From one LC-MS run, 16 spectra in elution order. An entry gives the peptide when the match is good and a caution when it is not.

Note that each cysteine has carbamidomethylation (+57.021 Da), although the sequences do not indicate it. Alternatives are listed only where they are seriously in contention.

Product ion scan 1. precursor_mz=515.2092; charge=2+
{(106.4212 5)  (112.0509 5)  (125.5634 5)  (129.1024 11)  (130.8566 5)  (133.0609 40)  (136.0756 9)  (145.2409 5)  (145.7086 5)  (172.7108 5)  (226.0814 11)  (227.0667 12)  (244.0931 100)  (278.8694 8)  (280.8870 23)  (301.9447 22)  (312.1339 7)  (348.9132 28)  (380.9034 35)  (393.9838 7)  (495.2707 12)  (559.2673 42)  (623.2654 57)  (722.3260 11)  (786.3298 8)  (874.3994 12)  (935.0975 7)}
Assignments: 623.2654: y5; 312.1339: y5(2+); 786.3298: y6; 244.0931: b2; 559.2673: y5-64; 722.3260: y6-64; 226.0814: b2-18; 227.0667: b2-17; 136.0756: Y immonium
Likeliest peptide: DQYPM[Oxidation]M[Oxidation]GR [0.35] or something else [0.65]

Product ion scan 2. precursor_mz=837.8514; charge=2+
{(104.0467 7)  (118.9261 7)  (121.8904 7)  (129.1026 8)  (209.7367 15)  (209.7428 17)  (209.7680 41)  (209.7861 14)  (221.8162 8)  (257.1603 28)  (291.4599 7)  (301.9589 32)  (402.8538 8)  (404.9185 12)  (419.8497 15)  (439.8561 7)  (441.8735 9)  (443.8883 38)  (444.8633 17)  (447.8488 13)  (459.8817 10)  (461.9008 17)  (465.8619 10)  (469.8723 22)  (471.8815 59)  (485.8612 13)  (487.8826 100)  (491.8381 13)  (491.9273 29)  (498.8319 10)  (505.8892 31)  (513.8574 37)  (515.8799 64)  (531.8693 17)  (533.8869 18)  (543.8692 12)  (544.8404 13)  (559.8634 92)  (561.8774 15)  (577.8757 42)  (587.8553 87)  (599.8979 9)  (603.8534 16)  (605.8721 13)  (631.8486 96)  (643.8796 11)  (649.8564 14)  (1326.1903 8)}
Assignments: -
Likeliest peptide: not identified

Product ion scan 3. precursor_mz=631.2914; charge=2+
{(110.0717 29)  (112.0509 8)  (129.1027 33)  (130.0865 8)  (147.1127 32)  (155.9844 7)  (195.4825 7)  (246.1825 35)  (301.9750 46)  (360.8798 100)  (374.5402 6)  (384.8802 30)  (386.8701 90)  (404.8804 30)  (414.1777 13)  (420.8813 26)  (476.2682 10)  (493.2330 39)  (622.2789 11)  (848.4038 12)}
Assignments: 147.1127: y1; 246.1825: y2; 476.2682: y4; 848.4038: y7; 493.2330: y8(2+); 414.1777: b3; 129.1027: y1-18; 130.0865: y1-17; 622.2789: parent-18(2+); 110.0717: H immonium
Likeliest peptide: EFHEQDTEVK [0.90]
Mods: none
Formula: C54H80N14O21
Bonds covered: 5 of 9

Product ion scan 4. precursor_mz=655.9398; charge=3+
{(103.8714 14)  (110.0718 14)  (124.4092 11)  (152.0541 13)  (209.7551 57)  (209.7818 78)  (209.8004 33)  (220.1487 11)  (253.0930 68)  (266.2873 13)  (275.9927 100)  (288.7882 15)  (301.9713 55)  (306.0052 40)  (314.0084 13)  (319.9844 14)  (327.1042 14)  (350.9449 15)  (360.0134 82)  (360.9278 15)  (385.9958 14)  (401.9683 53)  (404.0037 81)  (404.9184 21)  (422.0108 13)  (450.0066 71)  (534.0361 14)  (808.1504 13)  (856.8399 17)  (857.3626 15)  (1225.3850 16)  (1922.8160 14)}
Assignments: -
Likeliest peptide: not identified

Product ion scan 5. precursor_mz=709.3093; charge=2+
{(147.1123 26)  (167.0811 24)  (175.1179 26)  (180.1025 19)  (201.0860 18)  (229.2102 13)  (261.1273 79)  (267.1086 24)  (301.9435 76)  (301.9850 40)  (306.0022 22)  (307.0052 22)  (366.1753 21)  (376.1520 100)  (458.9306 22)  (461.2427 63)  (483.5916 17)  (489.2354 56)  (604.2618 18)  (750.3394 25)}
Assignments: -
Likeliest peptide: no peptide assigned

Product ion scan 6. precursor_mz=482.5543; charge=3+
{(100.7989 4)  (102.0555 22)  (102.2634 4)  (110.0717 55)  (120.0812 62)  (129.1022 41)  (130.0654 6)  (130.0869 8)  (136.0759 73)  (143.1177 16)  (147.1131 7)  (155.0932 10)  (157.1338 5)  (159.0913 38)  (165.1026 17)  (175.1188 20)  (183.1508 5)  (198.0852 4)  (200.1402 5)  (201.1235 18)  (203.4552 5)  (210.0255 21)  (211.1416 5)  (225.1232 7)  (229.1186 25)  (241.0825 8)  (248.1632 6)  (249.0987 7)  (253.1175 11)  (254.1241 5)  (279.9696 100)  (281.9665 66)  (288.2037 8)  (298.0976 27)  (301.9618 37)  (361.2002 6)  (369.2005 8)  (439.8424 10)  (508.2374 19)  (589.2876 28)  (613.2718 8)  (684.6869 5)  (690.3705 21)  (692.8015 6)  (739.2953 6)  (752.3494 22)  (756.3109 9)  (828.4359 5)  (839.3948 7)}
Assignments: 175.1188: y1; 369.2005: y3; 589.2876: y5; 752.3494: y6; 298.0976: b2; 508.2374: b4; 110.0717: H immonium; 136.0759: Y immonium; 159.0913: W immonium
Likeliest peptide: HCPIWYGYHGR [0.75] or something else [0.25]

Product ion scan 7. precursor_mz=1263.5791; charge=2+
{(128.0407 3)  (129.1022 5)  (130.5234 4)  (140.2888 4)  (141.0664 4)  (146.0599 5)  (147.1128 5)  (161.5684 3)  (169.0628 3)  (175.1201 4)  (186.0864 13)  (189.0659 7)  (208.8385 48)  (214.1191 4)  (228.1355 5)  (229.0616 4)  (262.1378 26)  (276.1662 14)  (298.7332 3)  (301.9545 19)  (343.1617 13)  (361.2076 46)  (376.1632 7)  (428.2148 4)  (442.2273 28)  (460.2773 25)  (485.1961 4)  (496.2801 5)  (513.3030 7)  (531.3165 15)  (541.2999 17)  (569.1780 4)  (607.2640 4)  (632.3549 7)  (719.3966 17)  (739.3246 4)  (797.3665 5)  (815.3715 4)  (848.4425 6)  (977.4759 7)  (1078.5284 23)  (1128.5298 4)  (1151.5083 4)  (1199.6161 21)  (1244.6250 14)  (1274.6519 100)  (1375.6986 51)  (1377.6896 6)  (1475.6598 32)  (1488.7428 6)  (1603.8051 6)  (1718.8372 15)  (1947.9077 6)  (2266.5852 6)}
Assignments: -
Likeliest peptide: unassigned

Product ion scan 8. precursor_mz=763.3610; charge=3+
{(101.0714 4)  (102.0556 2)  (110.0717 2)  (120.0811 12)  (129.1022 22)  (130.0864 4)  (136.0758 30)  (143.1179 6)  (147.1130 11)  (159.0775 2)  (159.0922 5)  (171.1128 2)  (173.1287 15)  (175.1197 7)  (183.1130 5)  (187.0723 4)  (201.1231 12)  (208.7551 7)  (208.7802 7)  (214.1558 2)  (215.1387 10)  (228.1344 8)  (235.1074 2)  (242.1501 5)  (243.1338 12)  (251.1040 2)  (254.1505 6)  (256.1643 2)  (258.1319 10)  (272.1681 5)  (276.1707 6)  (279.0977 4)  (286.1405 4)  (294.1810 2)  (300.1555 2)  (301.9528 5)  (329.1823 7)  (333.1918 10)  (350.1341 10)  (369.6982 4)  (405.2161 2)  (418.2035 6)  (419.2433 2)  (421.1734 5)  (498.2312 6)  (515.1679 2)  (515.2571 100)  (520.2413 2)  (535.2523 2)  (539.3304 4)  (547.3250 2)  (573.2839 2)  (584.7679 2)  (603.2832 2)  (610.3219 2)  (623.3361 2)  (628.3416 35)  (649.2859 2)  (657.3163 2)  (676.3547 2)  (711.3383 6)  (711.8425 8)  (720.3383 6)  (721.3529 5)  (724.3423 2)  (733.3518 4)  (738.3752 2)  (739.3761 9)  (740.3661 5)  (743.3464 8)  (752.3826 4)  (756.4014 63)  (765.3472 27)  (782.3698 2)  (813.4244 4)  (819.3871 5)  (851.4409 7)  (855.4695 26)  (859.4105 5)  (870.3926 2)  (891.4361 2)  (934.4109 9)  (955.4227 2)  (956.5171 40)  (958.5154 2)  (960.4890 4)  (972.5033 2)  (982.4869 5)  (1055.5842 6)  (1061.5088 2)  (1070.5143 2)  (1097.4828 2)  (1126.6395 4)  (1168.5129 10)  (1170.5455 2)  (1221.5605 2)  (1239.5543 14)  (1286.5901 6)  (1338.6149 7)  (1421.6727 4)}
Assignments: -
Likeliest peptide: no peptide assigned

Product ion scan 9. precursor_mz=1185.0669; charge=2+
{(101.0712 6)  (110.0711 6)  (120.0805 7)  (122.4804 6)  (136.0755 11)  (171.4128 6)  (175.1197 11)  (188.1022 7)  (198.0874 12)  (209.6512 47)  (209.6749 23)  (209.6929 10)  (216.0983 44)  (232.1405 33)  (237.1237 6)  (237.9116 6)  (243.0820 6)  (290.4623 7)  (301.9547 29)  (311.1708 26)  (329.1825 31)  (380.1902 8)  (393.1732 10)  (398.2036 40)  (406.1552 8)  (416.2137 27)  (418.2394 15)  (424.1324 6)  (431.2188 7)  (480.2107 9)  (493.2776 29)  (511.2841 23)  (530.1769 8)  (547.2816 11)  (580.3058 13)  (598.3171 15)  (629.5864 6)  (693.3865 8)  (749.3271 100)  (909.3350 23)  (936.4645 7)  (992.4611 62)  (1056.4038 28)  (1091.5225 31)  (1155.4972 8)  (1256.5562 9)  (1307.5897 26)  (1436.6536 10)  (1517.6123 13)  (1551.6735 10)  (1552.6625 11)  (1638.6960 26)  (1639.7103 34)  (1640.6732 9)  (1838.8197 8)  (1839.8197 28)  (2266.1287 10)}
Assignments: -
Likeliest peptide: none found
Seems to contain ions of: NTISLSLSDESEVGSVSDESVGR [z=2] - 175.1197: y1; 216.0983: b2; 232.1405: y2; 329.1825: b3; 416.2137: b4; 418.2394: y4; 547.2816: y5; 992.4611: y10; 1436.6536: y14; 1551.6735: y15; 1838.8197: y18

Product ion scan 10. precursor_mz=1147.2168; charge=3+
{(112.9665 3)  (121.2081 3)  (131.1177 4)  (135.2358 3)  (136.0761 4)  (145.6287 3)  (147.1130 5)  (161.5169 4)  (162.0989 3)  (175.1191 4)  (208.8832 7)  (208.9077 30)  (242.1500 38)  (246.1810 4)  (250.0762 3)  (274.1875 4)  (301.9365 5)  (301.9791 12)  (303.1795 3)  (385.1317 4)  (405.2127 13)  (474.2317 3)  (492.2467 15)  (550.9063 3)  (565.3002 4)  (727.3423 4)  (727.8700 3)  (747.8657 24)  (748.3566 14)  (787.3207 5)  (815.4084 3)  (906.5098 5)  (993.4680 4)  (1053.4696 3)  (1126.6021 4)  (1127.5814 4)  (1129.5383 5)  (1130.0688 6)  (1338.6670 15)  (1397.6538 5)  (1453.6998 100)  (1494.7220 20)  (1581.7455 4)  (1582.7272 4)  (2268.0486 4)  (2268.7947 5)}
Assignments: -
Likeliest peptide: not identified

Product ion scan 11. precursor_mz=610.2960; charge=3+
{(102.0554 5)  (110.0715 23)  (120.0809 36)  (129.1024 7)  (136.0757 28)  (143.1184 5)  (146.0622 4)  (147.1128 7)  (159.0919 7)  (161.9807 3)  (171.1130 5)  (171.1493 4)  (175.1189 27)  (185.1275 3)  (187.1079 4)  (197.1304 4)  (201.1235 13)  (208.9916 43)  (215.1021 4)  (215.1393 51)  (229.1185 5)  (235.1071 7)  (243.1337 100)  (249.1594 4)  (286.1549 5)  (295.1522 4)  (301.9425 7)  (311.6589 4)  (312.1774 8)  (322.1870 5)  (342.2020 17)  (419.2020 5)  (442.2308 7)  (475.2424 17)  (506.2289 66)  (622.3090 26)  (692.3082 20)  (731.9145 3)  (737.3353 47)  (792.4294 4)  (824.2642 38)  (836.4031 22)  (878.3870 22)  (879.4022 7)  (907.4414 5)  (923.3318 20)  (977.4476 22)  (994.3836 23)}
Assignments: -
Likeliest peptide: no confident match

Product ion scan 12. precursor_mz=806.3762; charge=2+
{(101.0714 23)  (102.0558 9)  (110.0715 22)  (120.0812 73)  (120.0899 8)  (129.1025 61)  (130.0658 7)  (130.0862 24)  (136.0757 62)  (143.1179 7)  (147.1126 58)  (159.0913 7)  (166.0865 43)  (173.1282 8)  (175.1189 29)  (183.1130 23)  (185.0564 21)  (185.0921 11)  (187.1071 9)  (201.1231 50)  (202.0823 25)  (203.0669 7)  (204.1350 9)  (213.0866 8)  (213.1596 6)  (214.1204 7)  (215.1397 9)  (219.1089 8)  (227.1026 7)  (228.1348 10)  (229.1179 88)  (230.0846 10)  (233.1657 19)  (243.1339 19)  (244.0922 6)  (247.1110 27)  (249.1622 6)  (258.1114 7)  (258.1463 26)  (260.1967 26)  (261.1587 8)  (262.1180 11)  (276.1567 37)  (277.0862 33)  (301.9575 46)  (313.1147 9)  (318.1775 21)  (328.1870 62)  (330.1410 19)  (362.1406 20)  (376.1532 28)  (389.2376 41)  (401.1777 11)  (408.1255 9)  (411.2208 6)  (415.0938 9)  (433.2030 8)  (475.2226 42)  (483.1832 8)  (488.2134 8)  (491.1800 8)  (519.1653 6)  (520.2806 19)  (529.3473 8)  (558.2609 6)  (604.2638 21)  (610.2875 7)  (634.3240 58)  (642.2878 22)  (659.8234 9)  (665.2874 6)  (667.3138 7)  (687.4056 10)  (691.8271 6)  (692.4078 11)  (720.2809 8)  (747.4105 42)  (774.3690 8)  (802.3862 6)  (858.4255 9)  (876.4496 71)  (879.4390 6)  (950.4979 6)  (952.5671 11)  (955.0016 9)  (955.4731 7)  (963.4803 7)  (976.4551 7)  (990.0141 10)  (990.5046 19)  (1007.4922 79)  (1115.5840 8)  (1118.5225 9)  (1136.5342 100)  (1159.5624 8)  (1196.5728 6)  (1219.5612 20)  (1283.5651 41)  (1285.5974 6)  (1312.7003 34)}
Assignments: -
Likeliest peptide: unidentified

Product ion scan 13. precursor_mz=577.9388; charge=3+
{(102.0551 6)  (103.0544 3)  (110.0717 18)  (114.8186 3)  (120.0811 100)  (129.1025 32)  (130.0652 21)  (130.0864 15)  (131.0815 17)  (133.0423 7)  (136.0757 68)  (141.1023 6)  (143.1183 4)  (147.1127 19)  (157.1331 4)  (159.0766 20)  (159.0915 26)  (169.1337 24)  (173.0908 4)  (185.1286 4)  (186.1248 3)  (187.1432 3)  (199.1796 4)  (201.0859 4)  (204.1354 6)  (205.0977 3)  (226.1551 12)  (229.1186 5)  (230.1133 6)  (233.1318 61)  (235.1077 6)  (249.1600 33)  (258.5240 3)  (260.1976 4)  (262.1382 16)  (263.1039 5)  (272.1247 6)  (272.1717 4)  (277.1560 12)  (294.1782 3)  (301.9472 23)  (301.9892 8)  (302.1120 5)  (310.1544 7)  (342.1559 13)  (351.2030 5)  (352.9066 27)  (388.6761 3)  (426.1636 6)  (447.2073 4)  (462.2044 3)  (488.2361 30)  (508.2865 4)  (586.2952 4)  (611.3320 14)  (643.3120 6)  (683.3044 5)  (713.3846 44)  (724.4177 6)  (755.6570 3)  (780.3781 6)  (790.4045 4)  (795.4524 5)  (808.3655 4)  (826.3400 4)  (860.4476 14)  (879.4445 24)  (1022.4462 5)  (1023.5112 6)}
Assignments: 147.1127: y1; 262.1382: y2; 488.2361: y4; 713.3846: y6; 860.4476: y7; 1023.5112: y8; 643.3120: y10(2+); 447.2073: b3; 129.1025: y1-18; 130.0864: y1-17; 808.3655: b6-64; 233.1318: a2; 226.1551: int. PK; 235.1077: int. DF-28; 263.1039: int. DF; 302.1120: int. WD; 426.1636: int. DFY; 102.0551: E immonium; 120.0811: F immonium; 136.0757: Y immonium; 159.0915: W immonium
Likeliest peptide: M[Oxidation]LWDFYFPKPEDK [0.80] or something else [0.20]
Probably mixed in: SAAEALGLVHW [z=2] - 159.0766: b2; 205.0977: y1; 230.1133: b3; 342.1559: y2; 611.3320: y5; 724.4177: y6; 795.4524: y7

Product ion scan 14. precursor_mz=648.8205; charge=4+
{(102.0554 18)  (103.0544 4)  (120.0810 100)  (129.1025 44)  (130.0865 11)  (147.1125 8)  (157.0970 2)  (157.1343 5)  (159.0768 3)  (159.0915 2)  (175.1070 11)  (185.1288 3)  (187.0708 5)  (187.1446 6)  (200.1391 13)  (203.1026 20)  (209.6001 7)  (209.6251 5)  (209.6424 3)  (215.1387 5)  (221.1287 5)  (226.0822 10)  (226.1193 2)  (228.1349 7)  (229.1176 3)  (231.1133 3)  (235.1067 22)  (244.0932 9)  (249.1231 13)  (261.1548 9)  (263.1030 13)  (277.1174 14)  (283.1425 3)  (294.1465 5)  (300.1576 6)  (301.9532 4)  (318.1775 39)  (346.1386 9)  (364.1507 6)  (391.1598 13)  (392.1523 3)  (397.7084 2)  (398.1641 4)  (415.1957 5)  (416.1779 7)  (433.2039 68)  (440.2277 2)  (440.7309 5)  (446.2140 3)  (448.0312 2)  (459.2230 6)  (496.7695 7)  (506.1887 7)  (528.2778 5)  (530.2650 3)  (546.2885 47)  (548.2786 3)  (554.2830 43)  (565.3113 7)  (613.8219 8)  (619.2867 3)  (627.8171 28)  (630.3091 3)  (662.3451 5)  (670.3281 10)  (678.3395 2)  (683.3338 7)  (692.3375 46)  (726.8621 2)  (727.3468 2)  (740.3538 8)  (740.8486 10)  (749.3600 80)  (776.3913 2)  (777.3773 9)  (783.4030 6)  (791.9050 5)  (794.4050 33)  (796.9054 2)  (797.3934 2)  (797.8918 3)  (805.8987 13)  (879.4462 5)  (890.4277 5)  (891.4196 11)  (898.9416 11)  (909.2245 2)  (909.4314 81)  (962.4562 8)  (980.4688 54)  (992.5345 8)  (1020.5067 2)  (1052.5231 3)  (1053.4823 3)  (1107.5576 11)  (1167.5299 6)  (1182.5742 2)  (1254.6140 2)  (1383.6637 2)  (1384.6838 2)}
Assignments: -
Likeliest peptide: unidentified

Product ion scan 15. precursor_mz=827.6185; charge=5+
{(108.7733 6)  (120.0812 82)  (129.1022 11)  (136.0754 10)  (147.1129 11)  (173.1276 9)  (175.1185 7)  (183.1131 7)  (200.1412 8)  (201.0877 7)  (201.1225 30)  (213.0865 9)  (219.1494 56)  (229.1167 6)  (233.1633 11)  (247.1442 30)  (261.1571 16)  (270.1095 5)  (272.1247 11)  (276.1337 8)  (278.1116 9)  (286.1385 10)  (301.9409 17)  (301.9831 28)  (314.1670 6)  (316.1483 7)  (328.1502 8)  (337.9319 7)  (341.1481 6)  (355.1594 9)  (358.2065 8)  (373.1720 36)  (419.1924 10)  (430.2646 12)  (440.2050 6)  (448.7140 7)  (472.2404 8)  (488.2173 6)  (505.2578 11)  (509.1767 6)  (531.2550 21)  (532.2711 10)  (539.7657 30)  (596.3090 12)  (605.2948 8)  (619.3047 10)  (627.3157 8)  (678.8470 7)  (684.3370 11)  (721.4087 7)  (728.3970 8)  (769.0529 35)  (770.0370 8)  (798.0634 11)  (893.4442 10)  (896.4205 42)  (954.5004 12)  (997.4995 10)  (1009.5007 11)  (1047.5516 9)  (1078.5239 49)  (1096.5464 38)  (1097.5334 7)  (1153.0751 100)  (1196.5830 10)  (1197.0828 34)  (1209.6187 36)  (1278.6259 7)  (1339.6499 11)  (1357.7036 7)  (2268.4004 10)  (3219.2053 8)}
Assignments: -
Likeliest peptide: no reliable match

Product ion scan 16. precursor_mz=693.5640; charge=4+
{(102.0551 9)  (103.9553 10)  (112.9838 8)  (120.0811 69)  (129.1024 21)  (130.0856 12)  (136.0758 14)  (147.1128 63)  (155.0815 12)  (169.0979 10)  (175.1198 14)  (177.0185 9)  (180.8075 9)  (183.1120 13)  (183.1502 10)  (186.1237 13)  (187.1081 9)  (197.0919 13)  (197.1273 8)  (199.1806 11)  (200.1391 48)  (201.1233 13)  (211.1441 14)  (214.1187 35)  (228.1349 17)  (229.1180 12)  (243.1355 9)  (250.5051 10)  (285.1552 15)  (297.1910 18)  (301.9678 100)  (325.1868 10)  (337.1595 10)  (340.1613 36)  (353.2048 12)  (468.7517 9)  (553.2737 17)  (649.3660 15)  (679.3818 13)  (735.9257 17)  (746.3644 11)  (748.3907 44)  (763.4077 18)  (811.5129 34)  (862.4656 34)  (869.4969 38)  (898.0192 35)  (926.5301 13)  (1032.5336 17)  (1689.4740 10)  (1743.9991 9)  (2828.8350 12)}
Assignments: -
Likeliest peptide: no confident match

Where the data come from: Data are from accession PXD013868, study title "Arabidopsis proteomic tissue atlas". The biological source of the sample is Arabidopsis thaliana. Experimental condition: strain: Columbia-0; genotype: wild type. The digestion used trypsin. MS instrument: Q Exactive HF | fragmentation: HCD.